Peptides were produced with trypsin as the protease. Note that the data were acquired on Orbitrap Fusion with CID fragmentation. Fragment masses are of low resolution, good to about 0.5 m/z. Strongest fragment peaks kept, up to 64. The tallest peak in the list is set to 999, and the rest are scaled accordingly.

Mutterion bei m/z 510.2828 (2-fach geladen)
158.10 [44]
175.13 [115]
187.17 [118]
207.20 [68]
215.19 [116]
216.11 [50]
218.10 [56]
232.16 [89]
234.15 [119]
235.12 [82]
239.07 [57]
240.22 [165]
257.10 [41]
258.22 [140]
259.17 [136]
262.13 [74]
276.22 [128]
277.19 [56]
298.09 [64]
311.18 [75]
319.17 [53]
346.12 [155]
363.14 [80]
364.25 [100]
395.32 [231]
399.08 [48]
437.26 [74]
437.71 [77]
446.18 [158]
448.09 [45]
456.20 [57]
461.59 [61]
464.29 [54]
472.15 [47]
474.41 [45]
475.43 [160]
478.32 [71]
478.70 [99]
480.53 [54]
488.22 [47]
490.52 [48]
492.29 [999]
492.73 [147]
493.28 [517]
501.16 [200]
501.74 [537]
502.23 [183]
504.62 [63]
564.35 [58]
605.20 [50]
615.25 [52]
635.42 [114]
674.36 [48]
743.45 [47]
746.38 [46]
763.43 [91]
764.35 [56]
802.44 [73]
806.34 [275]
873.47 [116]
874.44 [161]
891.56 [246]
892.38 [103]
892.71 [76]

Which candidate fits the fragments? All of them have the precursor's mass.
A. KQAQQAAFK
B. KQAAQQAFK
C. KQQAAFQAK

C, namely KQQAAFQAK.

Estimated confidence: almost certain, 99%
Peak labels: 501.74: parent-H2O^2 | 493.28: y4 | 891.56: y8 | 240.22: b2-NH3 | 874.44: y8-NH3 | 446.18: y8^2 | 346.12: y3 | 873.47: b8 | 635.42: y6 | 892.38: y8+i | 763.43: y7 | 802.44: b7 | 564.35: y5 | 239.07: b2-H2O | 456.20: b4 | 764.35: y7+i | 218.10: y2 | 674.36: b6 | 746.38: y7-NH3 | 257.10: b2